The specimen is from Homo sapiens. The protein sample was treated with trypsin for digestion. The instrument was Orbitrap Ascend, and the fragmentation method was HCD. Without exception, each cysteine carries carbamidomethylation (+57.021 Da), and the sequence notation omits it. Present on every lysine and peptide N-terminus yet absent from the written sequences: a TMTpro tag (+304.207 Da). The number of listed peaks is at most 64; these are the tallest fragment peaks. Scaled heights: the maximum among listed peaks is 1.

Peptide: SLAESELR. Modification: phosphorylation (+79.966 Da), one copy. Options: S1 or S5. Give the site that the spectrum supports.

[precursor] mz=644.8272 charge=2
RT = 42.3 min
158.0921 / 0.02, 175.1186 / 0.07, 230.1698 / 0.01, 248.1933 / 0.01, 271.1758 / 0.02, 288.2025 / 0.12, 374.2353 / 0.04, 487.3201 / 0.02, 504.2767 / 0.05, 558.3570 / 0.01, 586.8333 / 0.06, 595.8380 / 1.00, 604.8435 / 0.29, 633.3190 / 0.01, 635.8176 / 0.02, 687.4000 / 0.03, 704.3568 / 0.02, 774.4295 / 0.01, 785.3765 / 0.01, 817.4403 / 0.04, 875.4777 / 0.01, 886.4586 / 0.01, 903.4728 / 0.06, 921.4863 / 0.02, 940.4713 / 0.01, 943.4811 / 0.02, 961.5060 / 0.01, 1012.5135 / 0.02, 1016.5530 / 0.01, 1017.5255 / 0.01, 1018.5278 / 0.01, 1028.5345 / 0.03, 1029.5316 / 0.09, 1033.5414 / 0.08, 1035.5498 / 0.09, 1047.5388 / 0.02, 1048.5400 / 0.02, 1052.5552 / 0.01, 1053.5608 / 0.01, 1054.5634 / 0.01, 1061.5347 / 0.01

Modified at S1: S(ph)LAESELR. It is S1, and not S5, that fits y4 at 504.2767, y6 at 704.3568 and y7 at 817.4403.

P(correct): 99%
Marked peaks: [(158.0921, "y1-NH3"), (175.1186, "y1"), (271.1758, "y2-NH3"), (288.2025, "y2"), (487.3201, "b2-H3PO4"), (504.2767, "y4"), (558.3570, "b3-H3PO4"), (595.8380, "p-H3PO4²⁺"), (633.3190, "y5"), (635.8176, "p-H2O²⁺"), (687.4000, "b4-H3PO4"), (704.3568, "y6"), (774.4295, "b5-H3PO4"), (785.3765, "b4"), (817.4403, "y7"), (903.4728, "b6-H3PO4"), (1016.5530, "b7-H3PO4")]